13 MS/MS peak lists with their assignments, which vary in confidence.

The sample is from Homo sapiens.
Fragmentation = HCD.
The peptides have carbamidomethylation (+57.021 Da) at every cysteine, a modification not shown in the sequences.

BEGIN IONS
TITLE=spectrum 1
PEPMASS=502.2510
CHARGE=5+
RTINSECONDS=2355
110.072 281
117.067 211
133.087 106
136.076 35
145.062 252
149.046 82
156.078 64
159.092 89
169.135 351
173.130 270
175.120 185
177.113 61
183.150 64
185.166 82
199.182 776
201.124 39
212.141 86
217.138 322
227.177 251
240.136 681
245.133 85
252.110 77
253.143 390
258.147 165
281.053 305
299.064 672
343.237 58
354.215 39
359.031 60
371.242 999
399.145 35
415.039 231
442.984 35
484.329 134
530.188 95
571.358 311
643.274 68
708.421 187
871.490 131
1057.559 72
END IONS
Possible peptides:
* GSLLMM(ox)NHPTNTHWYHSLPVR - 50%
* GSLLM(ox)MNHPTNTHWYHSLPVR - 40%
Same sequence; the site is what is uncertain.
Fragment matches under the best match:
175.120	y1
371.242	y3
484.329	y4
571.358	y5
708.421	y6
871.490	y7
1057.559	y8
145.062	b2
258.147	b3
354.215	y3-17
240.136	b3-18
117.067	a2
173.130	int SL-28
199.182	int LL-28
201.124	int SL
217.138	int LM-28
227.177	int LL
245.133	int LM
252.110	int NH
399.145	int M(ox)NH
530.188	int MM(ox)NH
110.072	immonium H
136.076	immonium Y
159.092	immonium W

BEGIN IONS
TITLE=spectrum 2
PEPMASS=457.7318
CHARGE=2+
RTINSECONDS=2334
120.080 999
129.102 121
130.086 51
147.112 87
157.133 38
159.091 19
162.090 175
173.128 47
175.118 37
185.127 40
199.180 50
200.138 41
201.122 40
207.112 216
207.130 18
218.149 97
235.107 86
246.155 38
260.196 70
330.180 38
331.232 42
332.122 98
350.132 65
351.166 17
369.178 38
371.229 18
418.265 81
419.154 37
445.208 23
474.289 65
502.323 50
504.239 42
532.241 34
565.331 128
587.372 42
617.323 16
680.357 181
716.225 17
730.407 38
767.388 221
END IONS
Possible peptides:
* FSDFSLAK - 99%
Fragment matches:
147.112	y1
218.149	y2
331.232	y3
418.265	y4
565.331	y5
680.357	y6
767.388	y7
235.107	b2
350.132	b3
129.102	y1-18
130.086	y1-17
200.138	y2-18
201.122	y2-17
332.122	b3-18
207.112	a2
157.133	int LA-28
185.127	int LA
120.080	immonium F

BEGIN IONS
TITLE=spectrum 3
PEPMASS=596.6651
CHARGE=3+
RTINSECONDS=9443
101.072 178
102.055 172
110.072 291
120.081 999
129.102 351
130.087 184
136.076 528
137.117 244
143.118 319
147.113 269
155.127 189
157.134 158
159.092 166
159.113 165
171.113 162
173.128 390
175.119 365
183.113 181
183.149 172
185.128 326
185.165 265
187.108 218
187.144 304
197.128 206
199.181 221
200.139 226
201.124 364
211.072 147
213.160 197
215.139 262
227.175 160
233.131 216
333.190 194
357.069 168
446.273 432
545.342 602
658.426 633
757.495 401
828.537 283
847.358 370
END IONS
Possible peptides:
* M(ox)IGGASQADLAVLVISAR - 90%
Fragment matches:
175.119	y1
333.190	y3
446.273	y4
545.342	y5
658.426	y6
757.495	y7
828.537	y8
847.358	b9
197.128	b2-64
233.131	a2
101.072	immonium Q

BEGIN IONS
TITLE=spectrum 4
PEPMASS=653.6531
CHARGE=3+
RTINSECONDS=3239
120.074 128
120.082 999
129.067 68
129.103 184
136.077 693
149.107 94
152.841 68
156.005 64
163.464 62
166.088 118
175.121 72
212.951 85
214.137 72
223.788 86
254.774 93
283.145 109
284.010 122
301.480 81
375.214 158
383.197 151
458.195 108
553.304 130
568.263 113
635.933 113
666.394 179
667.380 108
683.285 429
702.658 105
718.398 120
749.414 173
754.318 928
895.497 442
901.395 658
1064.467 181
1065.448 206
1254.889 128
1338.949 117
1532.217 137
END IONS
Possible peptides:
* LPIGDVATQYFADRDMF - 90%
Fragment matches:
166.088	y1
568.263	y4
683.285	y5
754.318	y6
901.395	y7
1064.467	y8
666.394	b7
895.497	b9
749.414	b8-18
383.197	int PIGD
553.304	int PIGDVA
120.082	immonium F
136.077	immonium Y

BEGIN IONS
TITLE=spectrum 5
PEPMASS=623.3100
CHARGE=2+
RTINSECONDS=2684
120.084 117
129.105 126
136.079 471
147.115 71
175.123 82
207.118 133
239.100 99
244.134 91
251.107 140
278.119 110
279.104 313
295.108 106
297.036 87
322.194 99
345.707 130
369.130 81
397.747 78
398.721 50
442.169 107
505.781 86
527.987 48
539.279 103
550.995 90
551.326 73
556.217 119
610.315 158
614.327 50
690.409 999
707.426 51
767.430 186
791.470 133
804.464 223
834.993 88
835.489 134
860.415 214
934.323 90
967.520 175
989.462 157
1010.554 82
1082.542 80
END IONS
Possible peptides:
* YN(deam)YPRRYGR - 85%
* YNYPRRYGR as its M+1 isotope - 5%
Deamidation and a 13C precursor both add about 1 Da.
Fragment matches under the best match:
804.464	y6
967.520	y7
1082.542	y8
442.169	b3
251.107	a2
136.079	immonium Y

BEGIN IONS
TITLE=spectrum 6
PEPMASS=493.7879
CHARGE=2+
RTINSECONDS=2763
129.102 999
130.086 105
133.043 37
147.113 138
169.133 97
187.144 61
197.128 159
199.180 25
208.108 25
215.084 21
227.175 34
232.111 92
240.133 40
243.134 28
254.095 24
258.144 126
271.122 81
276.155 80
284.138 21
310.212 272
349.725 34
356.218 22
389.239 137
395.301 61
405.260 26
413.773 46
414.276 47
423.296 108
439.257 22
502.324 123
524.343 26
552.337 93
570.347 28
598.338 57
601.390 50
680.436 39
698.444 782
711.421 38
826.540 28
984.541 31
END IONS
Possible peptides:
* CKPVLLEK - 99%
Fragment matches:
147.113	y1
276.155	y2
389.239	y3
502.324	y4
601.390	y5
698.444	y6
349.725	y6^2+
826.540	y7
413.773	y7^2+
243.134	b4^2+
598.338	b5
711.421	b6
356.218	b6^2+
129.102	y1-18
130.086	y1-17
258.144	y2-18
680.436	y6-18
405.260	y7-17^2+
271.122	b2-18
133.043	a1
570.347	a5
169.133	int PV-28
197.128	int PV
199.180	int LL-28
227.175	int LL
310.212	int PVL
423.296	int PVLL
552.337	int PVLLE
414.276	y7^2+ iso1

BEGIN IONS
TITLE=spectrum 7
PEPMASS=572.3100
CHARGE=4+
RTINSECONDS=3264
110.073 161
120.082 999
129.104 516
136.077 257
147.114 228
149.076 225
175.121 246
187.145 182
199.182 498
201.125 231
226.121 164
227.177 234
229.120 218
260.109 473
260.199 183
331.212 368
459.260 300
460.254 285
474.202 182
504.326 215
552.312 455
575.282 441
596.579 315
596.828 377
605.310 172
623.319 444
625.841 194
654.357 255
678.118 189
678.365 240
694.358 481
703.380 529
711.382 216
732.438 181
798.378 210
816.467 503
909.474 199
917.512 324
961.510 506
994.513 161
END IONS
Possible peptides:
* QKYKGIFNGFSVTLKEDGVR - 90%
Fragment matches:
175.121	y1
331.212	y3
575.282	y5
703.380	y6
816.467	y7
917.512	y8
459.260	y8^2+
552.312	y10^2+
625.841	y11^2+
654.357	y12^2+
711.382	y13^2+
201.125	int VT
120.082	immonium F
136.077	immonium Y

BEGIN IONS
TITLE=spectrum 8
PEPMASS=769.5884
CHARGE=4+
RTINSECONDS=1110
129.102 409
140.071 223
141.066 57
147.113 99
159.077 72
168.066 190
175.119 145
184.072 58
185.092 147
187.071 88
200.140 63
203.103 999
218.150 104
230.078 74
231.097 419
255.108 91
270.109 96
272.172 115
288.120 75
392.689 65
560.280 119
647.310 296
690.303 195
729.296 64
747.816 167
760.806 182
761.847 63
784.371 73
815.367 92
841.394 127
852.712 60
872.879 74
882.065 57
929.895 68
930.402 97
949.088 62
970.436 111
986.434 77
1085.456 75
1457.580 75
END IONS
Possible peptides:
* TEGGSAESEGAKIDASKNEEDEGHSNSSPR - 99%
Fragment matches:
175.119	y1
272.172	y2
560.280	y5
647.310	y6
784.371	y7
392.689	y7^2+
841.394	y8
970.436	y9
1085.456	y10
1457.580	y13
729.296	y13^2+
929.895	y17^2+
986.434	y18^2+
815.367	y23^3+
882.065	y25^3+
949.088	y28^3+
231.097	b2
288.120	b3
270.109	b3-18
203.103	a2
141.066	int SA-18
159.077	int SA
185.092	int SP
187.071	int EG
200.140	int AK
930.402	y17^2+ iso1

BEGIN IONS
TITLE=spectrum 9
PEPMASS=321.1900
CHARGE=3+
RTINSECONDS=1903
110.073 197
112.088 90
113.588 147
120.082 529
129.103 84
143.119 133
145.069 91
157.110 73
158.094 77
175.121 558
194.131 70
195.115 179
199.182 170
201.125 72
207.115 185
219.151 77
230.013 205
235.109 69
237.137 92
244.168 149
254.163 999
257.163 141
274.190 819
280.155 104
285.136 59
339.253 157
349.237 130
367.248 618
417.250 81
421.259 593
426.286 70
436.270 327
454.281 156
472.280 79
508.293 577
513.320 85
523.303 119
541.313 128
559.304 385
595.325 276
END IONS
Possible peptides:
* RPLSSFVR - 90%
Fragment matches:
175.121	y1
274.190	y2
421.259	y3
508.293	y4
595.325	y5
254.163	b2
367.248	b3
454.281	b4
541.313	b5
157.110	y1-18
158.094	y1-17
257.163	y2-17
237.137	b2-17
349.237	b3-18
436.270	b4-18
523.303	b5-18
339.253	a3
426.286	a4
513.320	a5
201.125	int LS
207.115	int SF-28
235.109	int SF
112.088	immonium R-17
120.082	immonium F

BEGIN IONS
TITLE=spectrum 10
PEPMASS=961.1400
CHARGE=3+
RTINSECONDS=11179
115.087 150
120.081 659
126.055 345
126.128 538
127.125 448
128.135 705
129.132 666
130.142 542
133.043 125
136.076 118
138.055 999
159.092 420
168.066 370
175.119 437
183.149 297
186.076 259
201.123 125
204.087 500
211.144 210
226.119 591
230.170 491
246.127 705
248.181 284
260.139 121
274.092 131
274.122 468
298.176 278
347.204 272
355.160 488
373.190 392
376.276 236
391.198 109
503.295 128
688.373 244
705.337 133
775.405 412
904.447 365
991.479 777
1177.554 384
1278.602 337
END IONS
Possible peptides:
* CLVQGFFPQEPLSVTWSESGQGVTAR as its M+1 isotope - 90%
Fragment matches:
175.119	y1
347.204	y3
503.295	y5
688.373	y7
775.405	y8
904.447	y9
991.479	y10
1177.554	y11
1278.602	y12
274.122	b2
373.190	b3
705.337	b6
133.043	a1
246.127	a2
183.149	int PL-28
201.123	int LS
211.144	int PL
226.119	int PQ
298.176	int PLS
355.160	int PQE
120.081	immonium F
159.092	immonium W

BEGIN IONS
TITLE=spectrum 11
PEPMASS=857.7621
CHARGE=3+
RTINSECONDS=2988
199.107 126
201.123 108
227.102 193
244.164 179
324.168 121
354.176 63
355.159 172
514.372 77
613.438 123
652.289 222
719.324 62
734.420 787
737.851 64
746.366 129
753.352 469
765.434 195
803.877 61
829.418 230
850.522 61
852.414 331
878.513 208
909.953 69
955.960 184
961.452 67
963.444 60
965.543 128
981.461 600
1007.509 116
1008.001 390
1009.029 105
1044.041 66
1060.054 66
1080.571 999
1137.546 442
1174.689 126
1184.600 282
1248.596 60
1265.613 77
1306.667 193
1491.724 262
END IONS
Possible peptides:
* RQGPVNLLSDPEQGVEVTGQYER - 90%
Fragment matches:
753.352	y6
852.414	y7
981.461	y8
1137.546	y10
1265.613	y11
1491.724	y13
746.366	y13^2+
803.877	y14^2+
765.434	b7
878.513	b8
965.543	b9
1080.571	b10
1306.667	b12
909.953	b17^2+
963.444	y8-18
1248.596	y11-17
737.851	y13-17^2+
1044.041	b20-18^2+
850.522	a8
199.107	int PE-28
201.123	int LS
227.102	int PE
355.159	int PEQ

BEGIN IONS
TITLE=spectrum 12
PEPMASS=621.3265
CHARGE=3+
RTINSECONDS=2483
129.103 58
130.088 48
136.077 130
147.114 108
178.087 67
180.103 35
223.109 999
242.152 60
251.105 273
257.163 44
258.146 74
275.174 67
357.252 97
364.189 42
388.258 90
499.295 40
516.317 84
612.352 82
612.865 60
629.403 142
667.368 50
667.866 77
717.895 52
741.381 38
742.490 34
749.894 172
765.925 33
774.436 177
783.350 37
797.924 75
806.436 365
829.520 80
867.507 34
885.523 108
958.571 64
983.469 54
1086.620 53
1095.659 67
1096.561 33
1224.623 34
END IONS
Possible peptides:
* SYLM(ox)QHQESIIQLQK - 99%
Fragment matches:
147.114	y1
275.174	y2
388.258	y3
516.317	y4
629.403	y5
742.490	y6
829.520	y7
958.571	y8
1086.620	y9
749.894	y12^2+
806.436	y13^2+
251.105	b2
364.189	b3
129.103	y1-18
130.088	y1-17
257.163	y2-18
258.146	y2-17
499.295	y4-17
667.368	y11-18^2+
667.866	y11-17^2+
717.895	y12-64^2+
741.381	y12-17^2+
774.436	y13-64^2+
797.924	y13-17^2+
223.109	a2
242.152	int IQ
136.077	immonium Y

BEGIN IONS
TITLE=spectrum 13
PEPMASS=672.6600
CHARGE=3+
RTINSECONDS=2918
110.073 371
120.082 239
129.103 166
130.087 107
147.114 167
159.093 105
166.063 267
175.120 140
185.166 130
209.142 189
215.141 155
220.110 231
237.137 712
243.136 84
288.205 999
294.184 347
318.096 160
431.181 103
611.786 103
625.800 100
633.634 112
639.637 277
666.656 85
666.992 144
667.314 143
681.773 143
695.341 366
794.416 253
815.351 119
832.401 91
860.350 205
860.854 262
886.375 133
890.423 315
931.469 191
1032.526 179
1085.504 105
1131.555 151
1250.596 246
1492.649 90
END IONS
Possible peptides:
* VHSDDLVSMTHVYEDLR - 99%
Fragment matches:
175.120	y1
288.205	y2
695.341	y5
794.416	y6
931.469	y7
1032.526	y8
1250.596	y10
625.800	y10^2+
890.423	y15^2+
639.637	y16^3+
237.137	b2
667.314	b6
1085.504	b10
611.786	b11^2+
209.142	a2
666.656	precursor-18^3+
666.992	precursor-17^3+
318.096	int SDD
431.181	int SDDL
110.073	immonium H